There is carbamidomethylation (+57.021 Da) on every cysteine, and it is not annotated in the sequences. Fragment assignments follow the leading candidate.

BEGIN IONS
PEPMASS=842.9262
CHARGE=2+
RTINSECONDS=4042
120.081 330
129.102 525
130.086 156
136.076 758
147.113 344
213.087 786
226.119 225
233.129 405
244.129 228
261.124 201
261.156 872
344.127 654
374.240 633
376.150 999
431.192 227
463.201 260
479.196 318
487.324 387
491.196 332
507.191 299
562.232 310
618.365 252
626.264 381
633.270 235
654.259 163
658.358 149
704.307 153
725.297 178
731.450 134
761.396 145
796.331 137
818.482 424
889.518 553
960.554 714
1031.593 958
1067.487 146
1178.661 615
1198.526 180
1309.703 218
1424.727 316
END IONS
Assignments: y1 = 147.113; y2 = 261.156; y3 = 374.240; y4 = 487.324; y5 = 618.365; y6 = 731.450; y7 = 818.482; y8 = 889.518; y9 = 960.554; y10 = 1031.593; y11 = 1178.661; y12 = 1309.703; y13 = 1424.727; y14^2 = 761.396; b2 = 261.124; b3 = 376.150; b4 = 507.191; b5 = 654.259; b6 = 725.297; b7 = 796.331; b10 = 1067.487; b11 = 1198.526; y1-H2O = 129.102; y1-NH3 = 130.086; y2-NH3 = 244.129; a2 = 233.129; a4 = 479.196; a5 = 626.264; internal PD = 213.087; internal PDM = 344.127; internal PDMF = 491.196; internal PDMFA = 562.232; internal PDMFAA = 633.270; Imm-F = 120.081; Imm-Y = 136.076
Candidate: YPDMFAAASLMILNK - 99%
Modifications: none
Precursor mass error: +0.8 ppm
Intensity explained: 93%
Bonds covered: 14 of 14
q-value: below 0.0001
Protein: Hydrogenase maturation factor HypB (hypB, P31902)
Species: Cupriavidus necator
Neutral mass: 1683.838 Da
Stretches of unproven order: none

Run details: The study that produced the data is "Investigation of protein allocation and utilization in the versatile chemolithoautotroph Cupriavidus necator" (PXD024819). Species of origin: Cupriavidus necator H16. The sample: strain: H16 (DSM 428); genome: GCA_000009285.2; material: whole cells; setting: chemostat steady state; medium: minimal medium, ammonium limitation (fructose carbon source); dilution rate: 0.25 per hour. For digestion, trypsin was used. The instrument was Q Exactive HF, and the fragmentation method was HCD.